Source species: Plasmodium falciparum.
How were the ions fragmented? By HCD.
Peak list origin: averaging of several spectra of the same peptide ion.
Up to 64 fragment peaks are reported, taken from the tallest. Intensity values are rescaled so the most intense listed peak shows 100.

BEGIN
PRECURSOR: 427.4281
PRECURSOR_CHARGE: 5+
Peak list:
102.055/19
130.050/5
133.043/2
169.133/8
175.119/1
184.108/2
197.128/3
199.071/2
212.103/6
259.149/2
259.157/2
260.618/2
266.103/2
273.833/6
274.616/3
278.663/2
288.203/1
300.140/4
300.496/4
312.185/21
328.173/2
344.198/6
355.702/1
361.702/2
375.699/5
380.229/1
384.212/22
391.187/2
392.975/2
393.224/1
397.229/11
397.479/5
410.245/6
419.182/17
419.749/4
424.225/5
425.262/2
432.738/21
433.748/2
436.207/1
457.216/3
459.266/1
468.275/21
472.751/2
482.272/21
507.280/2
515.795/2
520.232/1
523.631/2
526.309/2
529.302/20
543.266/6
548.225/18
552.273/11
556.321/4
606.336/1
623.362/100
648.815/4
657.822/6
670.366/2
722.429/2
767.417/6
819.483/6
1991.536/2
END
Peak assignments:
623.362: y5
312.185: y5++
529.302: y13+++
102.055: immonium E
548.225: b3
419.182: b2
552.273: b7++
169.133: int PV-CO
657.822: b9++
212.103: int PN
273.833: y7+++
819.483: y7
410.245: y7++
767.417: int PGEK[iTRAQ4plex]PN
543.266: b7-H2O++
344.198: y9+++
648.815: b9-H2O++
556.321: int PGEK[iTRAQ4plex]
197.128: int PV
526.309: y4
259.149: b1
722.429: y6
515.795: y9++
425.262: y3
184.108: int PN-CO
391.187: a2
507.280: y9-NH3++
133.043: immonium C(cam)
520.232: a3
459.266: int GEK[iTRAQ4plex]
175.119: y1
288.203: y2
606.336: y5-NH3
Plausible peptides:
* [iTRAQ4plex]-NC[Carbamidomethyl]EPGEK[iTRAQ4plex]PNPVPTHLR - 0.99
Mods: an iTRAQ 4-plex tag on the N-terminus, carbamidomethylation on C2 and an iTRAQ 4-plex tag on K7; Molecular formula: C86[13C]6H149N27[15N]2O27S; Theoretical neutral mass: 2132.1040 Da; Explained intensity: 64%